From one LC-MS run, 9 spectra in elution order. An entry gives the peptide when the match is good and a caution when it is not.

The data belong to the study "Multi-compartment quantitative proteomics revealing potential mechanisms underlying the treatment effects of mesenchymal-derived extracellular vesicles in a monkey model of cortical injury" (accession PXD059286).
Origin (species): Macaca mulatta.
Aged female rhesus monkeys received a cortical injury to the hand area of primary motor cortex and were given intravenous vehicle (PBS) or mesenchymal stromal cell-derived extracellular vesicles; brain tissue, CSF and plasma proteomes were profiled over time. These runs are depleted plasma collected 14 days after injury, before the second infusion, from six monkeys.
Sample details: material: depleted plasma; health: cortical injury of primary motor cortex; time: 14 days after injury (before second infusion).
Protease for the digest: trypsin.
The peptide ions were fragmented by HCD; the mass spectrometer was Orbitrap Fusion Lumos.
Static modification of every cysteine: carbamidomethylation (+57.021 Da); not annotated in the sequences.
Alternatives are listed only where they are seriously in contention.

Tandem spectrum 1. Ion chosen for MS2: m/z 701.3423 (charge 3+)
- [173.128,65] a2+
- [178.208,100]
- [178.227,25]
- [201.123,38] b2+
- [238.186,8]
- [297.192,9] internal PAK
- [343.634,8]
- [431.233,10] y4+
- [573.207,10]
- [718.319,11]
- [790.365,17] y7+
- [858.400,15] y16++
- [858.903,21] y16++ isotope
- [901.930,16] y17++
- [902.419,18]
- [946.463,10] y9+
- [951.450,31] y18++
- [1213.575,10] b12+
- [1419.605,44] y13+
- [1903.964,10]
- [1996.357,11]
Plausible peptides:
#1 TVVSPAKPSCEGVQCAAGQR 90%

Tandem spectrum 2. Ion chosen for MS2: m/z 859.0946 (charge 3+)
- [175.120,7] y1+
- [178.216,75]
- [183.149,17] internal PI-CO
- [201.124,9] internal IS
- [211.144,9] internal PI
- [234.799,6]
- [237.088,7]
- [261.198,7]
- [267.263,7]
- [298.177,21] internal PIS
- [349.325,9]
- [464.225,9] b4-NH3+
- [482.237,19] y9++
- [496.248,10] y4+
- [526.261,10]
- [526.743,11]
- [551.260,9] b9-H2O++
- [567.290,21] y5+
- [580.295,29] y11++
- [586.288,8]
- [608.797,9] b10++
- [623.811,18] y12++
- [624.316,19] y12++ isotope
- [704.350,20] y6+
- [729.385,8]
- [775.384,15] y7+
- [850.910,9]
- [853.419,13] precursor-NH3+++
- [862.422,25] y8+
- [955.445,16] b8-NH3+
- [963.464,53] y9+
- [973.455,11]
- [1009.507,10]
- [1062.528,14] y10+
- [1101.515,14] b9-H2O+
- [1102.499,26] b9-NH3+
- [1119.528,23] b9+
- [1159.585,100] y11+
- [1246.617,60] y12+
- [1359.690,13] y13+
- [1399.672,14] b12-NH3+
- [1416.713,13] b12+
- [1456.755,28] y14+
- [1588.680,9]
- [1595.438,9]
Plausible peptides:
#1 QSHKYQAEFPISPVTSAHAGTYR 99%

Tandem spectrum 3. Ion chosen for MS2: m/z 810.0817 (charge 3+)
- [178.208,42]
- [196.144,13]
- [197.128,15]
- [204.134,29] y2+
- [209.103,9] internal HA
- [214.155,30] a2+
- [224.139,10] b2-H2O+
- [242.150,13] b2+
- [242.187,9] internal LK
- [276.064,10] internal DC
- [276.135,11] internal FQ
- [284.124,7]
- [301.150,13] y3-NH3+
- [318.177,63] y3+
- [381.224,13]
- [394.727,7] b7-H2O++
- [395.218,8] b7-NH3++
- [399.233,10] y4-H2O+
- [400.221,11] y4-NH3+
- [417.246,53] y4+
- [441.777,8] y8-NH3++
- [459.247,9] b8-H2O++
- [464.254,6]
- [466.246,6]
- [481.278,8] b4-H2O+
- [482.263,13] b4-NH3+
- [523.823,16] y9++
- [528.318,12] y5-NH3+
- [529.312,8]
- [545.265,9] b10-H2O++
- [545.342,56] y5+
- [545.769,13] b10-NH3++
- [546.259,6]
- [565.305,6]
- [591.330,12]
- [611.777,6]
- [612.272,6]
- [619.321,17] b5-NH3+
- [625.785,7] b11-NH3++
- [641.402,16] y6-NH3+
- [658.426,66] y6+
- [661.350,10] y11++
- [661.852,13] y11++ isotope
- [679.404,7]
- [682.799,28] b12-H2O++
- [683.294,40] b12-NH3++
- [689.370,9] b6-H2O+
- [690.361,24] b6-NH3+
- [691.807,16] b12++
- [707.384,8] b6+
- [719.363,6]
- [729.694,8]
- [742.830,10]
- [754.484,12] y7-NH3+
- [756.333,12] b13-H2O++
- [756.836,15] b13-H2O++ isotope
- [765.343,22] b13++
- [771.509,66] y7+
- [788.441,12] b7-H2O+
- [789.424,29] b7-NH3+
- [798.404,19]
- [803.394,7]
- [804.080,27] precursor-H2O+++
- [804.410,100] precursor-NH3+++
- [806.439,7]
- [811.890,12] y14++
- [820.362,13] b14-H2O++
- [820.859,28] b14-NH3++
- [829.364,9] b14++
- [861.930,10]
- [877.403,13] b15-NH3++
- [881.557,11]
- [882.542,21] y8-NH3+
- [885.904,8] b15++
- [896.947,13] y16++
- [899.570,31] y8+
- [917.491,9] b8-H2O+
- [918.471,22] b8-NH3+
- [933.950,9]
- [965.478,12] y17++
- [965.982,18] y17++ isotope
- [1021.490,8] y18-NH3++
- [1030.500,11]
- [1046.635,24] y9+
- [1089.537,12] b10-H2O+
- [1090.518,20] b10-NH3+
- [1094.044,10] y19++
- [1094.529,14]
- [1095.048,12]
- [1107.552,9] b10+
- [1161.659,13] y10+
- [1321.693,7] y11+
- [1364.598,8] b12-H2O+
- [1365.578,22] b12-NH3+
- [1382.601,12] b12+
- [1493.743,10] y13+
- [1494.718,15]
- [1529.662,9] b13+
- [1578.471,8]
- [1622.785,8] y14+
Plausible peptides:
#1 QLKEHAVEGDCDFQLLKVNGK 99%

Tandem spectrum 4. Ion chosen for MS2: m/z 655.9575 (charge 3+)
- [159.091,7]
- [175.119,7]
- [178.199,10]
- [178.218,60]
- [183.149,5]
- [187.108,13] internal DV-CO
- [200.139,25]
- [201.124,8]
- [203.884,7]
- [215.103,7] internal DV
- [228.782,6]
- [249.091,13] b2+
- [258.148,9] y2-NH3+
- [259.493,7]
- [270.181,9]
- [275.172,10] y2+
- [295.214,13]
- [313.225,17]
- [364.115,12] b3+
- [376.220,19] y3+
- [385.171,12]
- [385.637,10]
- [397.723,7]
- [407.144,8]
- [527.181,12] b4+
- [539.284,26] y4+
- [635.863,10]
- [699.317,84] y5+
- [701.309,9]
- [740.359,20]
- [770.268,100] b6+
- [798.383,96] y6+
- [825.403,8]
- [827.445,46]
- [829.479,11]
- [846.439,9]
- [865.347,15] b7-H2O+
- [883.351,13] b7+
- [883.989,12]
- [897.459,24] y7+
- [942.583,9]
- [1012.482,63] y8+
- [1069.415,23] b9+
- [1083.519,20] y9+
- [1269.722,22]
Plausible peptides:
#1 TM[+15.9949]DYQDLADVVCYTQK 99%

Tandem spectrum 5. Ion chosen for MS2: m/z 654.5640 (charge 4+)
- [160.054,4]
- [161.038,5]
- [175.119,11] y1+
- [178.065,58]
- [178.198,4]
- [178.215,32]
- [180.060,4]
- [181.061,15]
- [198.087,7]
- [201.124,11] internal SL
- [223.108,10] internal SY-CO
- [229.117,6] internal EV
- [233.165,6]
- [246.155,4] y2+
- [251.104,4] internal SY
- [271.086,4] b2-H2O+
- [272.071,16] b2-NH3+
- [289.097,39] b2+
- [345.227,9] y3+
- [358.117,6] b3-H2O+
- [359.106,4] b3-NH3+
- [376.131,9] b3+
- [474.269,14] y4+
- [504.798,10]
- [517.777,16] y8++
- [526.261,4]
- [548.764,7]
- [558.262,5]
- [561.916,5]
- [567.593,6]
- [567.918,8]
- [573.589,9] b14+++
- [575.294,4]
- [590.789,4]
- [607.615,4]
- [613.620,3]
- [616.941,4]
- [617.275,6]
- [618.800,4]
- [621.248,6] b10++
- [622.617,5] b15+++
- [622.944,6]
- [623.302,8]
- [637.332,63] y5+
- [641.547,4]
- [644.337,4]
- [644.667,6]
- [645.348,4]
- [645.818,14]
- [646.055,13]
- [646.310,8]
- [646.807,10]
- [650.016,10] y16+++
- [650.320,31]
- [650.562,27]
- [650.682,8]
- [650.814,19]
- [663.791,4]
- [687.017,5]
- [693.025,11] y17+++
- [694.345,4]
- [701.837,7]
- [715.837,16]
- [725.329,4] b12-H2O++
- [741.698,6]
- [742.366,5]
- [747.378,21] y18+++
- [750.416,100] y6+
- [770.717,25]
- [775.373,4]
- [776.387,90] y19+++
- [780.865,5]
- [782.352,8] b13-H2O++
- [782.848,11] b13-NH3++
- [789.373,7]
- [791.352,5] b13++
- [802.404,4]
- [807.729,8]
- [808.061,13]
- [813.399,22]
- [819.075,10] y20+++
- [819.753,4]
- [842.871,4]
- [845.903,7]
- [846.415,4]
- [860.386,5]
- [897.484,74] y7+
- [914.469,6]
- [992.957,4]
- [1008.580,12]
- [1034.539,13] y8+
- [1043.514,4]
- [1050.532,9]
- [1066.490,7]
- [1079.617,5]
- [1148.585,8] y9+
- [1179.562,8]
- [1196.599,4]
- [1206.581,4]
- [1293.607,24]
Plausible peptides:
#1 CQSYESNRESLLNHFLYEVAR 99%

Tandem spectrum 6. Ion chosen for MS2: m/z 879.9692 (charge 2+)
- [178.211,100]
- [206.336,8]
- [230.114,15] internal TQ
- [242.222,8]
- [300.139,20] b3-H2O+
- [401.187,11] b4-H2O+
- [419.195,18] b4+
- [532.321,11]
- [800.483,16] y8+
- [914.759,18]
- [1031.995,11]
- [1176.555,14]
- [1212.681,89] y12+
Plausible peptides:
#1 MSVTQPDSIVGIVAVDK 60%

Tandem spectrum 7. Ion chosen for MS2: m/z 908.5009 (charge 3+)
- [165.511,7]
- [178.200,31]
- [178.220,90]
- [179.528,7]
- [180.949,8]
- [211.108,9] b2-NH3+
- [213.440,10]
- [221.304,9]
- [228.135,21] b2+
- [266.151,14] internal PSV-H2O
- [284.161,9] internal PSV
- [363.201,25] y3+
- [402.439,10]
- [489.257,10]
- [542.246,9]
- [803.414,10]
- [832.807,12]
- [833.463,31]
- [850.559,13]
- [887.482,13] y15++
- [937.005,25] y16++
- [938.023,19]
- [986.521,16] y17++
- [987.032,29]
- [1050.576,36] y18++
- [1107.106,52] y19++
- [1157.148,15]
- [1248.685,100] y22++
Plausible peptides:
#1 VQPSVLQVVNLPIVERSVCKDSTR 90%

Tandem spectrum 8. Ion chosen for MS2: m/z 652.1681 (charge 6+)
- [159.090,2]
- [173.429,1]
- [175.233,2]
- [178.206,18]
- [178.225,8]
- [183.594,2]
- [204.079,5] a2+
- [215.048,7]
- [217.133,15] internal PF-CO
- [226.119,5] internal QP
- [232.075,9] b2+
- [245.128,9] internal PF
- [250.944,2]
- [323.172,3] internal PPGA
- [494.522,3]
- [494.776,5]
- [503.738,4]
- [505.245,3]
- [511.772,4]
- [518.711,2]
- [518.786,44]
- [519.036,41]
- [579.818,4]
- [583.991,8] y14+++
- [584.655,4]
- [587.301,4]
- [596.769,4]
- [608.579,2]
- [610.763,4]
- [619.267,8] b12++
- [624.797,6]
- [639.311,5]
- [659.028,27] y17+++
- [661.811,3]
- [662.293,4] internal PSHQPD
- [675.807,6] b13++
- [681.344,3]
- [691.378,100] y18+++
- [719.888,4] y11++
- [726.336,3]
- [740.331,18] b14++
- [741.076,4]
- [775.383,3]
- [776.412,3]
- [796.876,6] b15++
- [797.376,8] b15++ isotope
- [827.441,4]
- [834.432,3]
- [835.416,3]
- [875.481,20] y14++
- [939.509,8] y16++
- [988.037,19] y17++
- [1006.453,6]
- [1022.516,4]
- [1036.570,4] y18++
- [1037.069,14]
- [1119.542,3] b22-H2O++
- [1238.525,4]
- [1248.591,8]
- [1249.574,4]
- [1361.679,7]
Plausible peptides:
#1 ACPSHQPDISSGLELPFPPGAPTLDNIKNICHLRR 90%

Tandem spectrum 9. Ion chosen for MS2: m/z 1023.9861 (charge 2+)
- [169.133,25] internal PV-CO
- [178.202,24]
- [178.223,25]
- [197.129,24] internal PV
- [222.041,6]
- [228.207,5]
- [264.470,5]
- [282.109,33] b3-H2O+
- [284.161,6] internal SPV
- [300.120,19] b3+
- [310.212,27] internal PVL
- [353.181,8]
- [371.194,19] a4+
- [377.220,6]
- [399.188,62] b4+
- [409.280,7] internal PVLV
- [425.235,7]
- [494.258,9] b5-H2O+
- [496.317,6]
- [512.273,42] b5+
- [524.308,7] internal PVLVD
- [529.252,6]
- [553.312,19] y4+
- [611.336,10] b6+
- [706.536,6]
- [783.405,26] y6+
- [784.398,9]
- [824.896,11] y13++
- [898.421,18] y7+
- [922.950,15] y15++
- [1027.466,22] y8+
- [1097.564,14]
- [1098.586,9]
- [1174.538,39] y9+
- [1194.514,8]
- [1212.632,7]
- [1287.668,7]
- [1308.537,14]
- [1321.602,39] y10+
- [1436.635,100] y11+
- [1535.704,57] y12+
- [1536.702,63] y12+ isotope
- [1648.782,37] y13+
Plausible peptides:
#1 DSPVLVDFFEDTESYRK 99%